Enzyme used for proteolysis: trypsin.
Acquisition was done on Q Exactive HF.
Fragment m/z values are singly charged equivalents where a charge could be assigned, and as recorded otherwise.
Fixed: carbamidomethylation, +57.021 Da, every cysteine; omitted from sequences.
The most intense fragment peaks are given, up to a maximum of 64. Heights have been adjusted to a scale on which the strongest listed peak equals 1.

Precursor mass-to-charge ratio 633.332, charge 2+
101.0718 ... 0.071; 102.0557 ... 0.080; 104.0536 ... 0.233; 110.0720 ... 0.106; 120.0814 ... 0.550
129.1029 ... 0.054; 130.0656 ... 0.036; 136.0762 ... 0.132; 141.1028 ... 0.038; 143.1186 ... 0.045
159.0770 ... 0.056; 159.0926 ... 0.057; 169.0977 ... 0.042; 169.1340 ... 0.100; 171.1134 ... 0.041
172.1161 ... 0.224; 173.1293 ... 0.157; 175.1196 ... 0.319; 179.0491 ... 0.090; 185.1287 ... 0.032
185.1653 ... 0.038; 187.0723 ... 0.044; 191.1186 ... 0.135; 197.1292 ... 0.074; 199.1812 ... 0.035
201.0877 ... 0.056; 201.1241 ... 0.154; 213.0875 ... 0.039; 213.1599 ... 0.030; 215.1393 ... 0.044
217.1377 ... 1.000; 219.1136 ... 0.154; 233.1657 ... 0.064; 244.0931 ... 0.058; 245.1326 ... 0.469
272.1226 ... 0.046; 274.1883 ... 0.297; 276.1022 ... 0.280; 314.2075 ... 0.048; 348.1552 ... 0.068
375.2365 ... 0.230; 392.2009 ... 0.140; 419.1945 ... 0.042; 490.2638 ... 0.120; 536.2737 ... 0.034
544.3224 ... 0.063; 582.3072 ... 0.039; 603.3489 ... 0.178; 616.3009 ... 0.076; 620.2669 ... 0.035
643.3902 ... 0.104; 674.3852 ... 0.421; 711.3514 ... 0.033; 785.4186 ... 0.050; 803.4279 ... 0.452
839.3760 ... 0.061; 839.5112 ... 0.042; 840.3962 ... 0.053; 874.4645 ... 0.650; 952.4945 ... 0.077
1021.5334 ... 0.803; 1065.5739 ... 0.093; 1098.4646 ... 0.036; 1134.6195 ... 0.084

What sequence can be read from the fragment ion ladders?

Taking the precursor at m/z 633.332 with its charge of 2+, we get a neutral mass of 1264.649 Da.

y ions: C-terminus first, starting mass water plus a proton (19.018):
y1 175.1196: +156.1018 = R
y2 274.1883: +99.0687 = V
y3 375.2365: +101.0482 = T
y4 490.2638: +115.0273 = D
y5 603.3489: +113.0851 = L/I
y6 674.3852: +71.0363 = A
y7 803.4279: +129.0427 = E
y8 874.4645: +71.0366 = A
y9 1021.5334: +147.0689 = F
y10 1134.6195: +113.0861 = L/I
Gap from the last y ion to MH+: 131.04 = M

b-ion ladder, read starting at the N-terminus, from a single proton (1.007):
b2 245.1326: +244.1253 = a gap consistent with F + P, or L/I + M
b3 392.2009: +147.0683 = F

matched_peptide = MLFAEALDTVR; calculated_mass = 1264.649 Da. Note that the steps do not separate L from I.

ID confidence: 0.99
Ion assignments: 102.0557 is immonium E, 104.0536 is immonium M, 120.0814 is immonium F, 173.1293 is int TV-28, 175.1196 is y1, 185.1287 is int AL, 191.1186 is int FA-28, 201.0877 is int AE, 201.1241 is int TV, 217.1377 is a2, 219.1136 is int FA, 245.1326 is b2, 272.1226 is int AEA, 274.1883 is y2, 348.1552 is int FAE, 375.2365 is y3, 392.2009 is b3, 419.1945 is int FAEA, 490.2638 is y4, 603.3489 is y5, 674.3852 is y6, 785.4186 is y7-18, 803.4279 is y7, 874.4645 is y8, 1021.5334 is y9, 1134.6195 is y10